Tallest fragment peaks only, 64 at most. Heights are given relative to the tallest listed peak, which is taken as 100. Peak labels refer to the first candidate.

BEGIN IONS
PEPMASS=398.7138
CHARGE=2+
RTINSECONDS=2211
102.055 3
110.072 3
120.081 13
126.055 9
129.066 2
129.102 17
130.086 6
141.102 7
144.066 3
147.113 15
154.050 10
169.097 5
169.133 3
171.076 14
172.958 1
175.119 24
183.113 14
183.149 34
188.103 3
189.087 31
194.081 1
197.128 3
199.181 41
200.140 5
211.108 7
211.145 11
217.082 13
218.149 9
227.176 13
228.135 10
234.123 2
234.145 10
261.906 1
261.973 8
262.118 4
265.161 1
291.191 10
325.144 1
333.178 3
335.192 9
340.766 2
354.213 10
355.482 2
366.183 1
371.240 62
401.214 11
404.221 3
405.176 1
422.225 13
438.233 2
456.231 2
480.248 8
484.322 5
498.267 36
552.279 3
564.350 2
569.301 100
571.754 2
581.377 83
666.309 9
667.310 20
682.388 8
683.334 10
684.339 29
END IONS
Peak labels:
147.113 → y1 +K
234.145 → y2 +S
335.192 → y3 +T
422.225 → y4 +S
683.334 → y6 +NF
228.135 → b2 +LN
129.102 → y1-H2O
130.086 → y1-NH3
666.309 → y6-NH3
211.108 → b2-NH3
200.140 → a2
120.081 → imm(F)
Proposed sequence: LNFSTSK (99%)
Molecular formula: C35H57N9O12
Monoisotopic mass: 795.4127 Da
Error: +0.5 ppm
Explained intensity: 16%
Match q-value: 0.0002
Source protein: Dynein heavy chain at 16F (Dhc16F, Q9VWZ3)
Precursor neutral mass: 795.413 Da

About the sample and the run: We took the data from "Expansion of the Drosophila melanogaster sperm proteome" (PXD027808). Sample origin: Drosophila melanogaster. Proteins were proteolysed with trypsin. The peptides were measured on Q Exactive.